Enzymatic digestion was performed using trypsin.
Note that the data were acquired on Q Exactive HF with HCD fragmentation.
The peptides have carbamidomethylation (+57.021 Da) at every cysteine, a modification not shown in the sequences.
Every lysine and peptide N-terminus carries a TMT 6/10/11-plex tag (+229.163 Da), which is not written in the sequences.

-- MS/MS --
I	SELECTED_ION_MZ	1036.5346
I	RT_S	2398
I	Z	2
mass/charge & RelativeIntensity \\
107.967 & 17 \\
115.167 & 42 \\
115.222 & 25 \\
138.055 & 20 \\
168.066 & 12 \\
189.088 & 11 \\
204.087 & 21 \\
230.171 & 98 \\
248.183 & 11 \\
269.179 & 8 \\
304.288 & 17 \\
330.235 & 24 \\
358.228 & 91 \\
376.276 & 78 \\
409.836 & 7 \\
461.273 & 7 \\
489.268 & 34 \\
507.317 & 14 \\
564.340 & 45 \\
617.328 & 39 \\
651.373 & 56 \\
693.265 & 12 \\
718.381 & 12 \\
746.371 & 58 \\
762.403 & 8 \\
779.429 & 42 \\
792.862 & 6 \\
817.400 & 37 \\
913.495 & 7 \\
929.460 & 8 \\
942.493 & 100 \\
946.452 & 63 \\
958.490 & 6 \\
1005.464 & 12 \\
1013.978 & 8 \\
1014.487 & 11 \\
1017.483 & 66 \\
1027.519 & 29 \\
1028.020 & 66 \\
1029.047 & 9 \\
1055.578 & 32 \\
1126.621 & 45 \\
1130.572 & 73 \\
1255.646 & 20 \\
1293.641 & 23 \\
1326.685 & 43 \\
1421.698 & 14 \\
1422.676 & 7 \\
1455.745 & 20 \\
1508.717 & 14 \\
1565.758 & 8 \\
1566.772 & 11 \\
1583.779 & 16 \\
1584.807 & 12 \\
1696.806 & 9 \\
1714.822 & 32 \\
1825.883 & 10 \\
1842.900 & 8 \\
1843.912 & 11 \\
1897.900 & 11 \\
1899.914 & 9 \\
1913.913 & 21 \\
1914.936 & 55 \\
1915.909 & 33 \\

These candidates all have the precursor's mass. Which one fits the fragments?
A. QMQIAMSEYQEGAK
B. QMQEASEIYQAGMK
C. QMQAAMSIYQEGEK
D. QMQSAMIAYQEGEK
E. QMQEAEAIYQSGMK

E

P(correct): 0.99
Ion assignments: 230.171 whole tag; 330.235 a1; 358.228 b1; 376.276 y1; 461.273 a2; 489.268 b2; 507.317 y2; 564.340 y3; 617.328 b3; 651.373 y4; 718.381 a4; 746.371 b4; 762.403 y5-NH3; 779.429 y5; 817.400 b5; 942.493 y6; 946.452 b6; 1017.483 b7; 1027.519 p-H2O++; 1028.020 p-NH3++; 1055.578 y7; 1126.621 y8; 1130.572 b8; 1255.646 y9; 1293.641 b9; 1326.685 y10; 1421.698 b10; 1455.745 y11; 1508.717 b11; 1565.758 b12; 1566.772 y12-NH3; 1583.779 y12; 1696.806 b13; 1714.822 y13